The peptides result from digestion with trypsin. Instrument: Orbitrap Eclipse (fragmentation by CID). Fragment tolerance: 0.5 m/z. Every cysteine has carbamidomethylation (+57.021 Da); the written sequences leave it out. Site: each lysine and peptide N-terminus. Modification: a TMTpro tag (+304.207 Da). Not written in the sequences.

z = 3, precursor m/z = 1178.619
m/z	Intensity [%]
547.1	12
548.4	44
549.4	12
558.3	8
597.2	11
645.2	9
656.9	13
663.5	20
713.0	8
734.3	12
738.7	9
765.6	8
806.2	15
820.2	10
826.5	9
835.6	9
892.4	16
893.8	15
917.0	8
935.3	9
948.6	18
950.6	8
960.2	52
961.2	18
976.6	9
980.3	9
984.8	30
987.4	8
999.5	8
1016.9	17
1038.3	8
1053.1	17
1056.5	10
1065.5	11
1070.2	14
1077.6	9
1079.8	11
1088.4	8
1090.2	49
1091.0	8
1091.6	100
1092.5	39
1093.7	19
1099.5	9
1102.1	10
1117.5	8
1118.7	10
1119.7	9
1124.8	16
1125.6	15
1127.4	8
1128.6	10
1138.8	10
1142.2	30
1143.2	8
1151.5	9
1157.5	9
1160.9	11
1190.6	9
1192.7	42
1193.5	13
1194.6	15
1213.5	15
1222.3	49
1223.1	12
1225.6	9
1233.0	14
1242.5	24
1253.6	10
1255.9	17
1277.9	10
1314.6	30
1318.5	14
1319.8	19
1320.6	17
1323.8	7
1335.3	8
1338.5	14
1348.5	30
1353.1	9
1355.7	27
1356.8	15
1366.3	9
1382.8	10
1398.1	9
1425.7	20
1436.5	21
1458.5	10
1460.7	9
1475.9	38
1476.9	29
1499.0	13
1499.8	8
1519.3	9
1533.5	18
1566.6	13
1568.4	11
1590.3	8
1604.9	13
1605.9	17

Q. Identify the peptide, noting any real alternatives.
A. VFQGVLELEGVEGQELFYTPEMADPK
Probability: 99%
Runners-up: n/a

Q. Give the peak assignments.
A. y2 = 548.4, y2 M+1 = 549.4, y3 = 663.5, b5 = 835.6, b6 = 948.6, b15^2 = 960.2, b16^2 = 1016.9, b7 = 1077.6, y16^2 = 1079.8, b17^2 = 1090.2, y7 = 1091.6, y7 M+1 = 1092.5, y8 = 1192.7, y8 M+1 = 1193.5, b19^2 = 1222.3, b9 = 1319.8, b21^2 = 1335.3, y9 = 1355.7, y9 M+1 = 1356.8, b23^2 = 1436.5, b11 = 1475.9, b11 M+1 = 1476.9, b25-H2O^2 = 1533.5, b12 = 1604.9

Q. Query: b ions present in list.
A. b5, b6, b7, b9, b11, b12, b15, b16, b17, b19, b21 and b23.

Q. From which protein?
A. Agrin (AGRN, O00468), residues 1133 to 1158.

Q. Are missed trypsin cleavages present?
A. None were missed.

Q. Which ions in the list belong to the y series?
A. y2, y3, y7, y8, y9 and y16.